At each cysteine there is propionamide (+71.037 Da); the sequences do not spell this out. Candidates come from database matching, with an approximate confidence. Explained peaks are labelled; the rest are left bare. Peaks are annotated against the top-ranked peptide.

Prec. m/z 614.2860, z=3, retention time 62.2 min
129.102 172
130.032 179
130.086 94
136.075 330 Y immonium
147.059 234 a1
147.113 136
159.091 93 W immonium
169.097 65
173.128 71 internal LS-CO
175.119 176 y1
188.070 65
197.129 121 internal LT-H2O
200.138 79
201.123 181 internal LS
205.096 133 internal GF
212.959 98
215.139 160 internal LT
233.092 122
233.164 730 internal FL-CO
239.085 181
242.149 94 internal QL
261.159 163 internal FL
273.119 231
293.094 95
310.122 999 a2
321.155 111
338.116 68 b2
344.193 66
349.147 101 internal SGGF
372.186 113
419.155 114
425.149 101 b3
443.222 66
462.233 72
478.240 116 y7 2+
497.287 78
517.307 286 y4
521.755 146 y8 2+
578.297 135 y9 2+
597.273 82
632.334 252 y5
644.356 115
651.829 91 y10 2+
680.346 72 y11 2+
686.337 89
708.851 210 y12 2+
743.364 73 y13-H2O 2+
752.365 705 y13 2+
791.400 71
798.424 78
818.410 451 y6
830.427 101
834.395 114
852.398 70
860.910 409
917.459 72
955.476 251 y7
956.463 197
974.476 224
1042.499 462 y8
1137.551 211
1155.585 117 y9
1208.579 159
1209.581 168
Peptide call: CYSGGFLSHWDQLTR (prob. 99%)
Calculated mass: 1839.8363 Da; Precursor mass error: -0.0 ppm; Explained intensity: 62%; Bond coverage: 11 of 14; Observed mass: 1839.836 Da; Specificity: one end was not made by the enzyme; Order not fixed by the main ion series: C1-Y2, Q12-T14

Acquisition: The sample was obtained from Bos taurus. Conditions of this sample: strain: German Holstein; material: kidney cortex and medulla; medium: total mixed ration, 15% crude protein. The peptides result from digestion with trypsin. Instrument | Q Exactive HF.